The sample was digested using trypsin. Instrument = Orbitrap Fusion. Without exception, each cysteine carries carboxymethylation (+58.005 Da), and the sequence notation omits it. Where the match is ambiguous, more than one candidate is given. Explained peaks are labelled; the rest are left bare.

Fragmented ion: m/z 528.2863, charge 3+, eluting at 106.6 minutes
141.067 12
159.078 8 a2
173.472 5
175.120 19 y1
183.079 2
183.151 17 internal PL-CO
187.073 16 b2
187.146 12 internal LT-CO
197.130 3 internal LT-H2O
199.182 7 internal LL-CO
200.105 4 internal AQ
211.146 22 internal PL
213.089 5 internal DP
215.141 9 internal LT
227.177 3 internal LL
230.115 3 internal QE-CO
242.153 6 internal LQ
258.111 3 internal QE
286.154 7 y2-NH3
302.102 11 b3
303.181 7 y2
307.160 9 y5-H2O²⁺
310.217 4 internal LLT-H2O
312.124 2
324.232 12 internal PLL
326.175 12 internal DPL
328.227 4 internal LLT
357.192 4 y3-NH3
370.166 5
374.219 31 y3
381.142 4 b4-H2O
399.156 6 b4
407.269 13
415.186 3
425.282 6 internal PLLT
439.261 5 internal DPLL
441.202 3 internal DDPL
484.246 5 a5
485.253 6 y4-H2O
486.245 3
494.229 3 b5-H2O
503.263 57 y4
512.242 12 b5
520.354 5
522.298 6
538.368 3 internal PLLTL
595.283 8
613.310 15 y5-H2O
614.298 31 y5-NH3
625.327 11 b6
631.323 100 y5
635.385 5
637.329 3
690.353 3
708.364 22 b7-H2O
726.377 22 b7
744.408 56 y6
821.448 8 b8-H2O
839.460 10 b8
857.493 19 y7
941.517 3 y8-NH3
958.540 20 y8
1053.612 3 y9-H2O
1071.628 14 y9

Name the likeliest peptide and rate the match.
ADDPLLTLLQEAQR (high, 99%)

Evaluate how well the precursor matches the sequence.
Theoretical m/z 528.2860; mass error +0.5 ppm.

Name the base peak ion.
The identity of the m/z 631.323 peak is y5: the last 5 residues (QEAQR), charge 1+.

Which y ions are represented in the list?
y1, y2, y3, y4, y5, y6, y7, y8 and y9.

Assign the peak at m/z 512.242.
Identity of m/z 512.242: b5 - the first 5 residues (ADDPL), charge 1+.